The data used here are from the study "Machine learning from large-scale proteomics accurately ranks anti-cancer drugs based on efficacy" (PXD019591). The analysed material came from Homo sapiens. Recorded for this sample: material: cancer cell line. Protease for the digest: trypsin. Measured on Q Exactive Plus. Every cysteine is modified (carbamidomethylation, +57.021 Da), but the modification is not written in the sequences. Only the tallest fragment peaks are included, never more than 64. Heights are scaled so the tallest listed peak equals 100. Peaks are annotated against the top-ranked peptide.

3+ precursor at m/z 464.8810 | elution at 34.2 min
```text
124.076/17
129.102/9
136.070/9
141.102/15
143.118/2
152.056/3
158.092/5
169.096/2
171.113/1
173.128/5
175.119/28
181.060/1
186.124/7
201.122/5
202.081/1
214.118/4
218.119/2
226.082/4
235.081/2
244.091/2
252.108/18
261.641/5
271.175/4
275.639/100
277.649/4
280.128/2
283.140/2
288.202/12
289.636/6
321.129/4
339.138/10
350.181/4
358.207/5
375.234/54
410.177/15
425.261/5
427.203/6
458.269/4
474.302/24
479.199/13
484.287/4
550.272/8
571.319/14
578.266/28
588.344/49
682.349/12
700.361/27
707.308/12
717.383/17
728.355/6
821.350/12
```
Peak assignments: y3 (375.234), y5 (588.344), y1 (175.119), b6-H3PO4 (578.266), y6-NH3 (700.361), y4 (474.302), b2 (252.108), y6 (717.383), b4 (410.177), y5-NH3 (571.319), b5-H3PO4 (479.199), b8-H3PO4 (821.350), b7-H3PO4 (707.308), y2 (288.202), b3 (339.138), int. NV-CO (186.124), b6-H3PO4++ (289.636), int. SL-CO (173.128), y1-NH3 (158.092), y3-NH3 (358.207), int. SL (201.122), y2-NH3 (271.175), b3-H2O (321.129), int. EN-H2O (226.082), int. NV (214.118), b2-NH3 (235.081), int. EN (244.091), int. NS (202.081)
Putative peptide: HNSAS[+79.9663]VENVSLR
Chance of being right: 98%
Also possible: n/a
Mods: phosphorylation on S5
Molecular formula: C53H90N19O23P
Precursor error: +1.2 ppm
Share of listed intensity explained: 64%
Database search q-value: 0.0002
Protein: Insulin receptor substrate 2 (IRS2, Q9Y4H2)
Precursor neutral mass: 1391.621 Da
Order taken from the database: H1-N2, S5-V6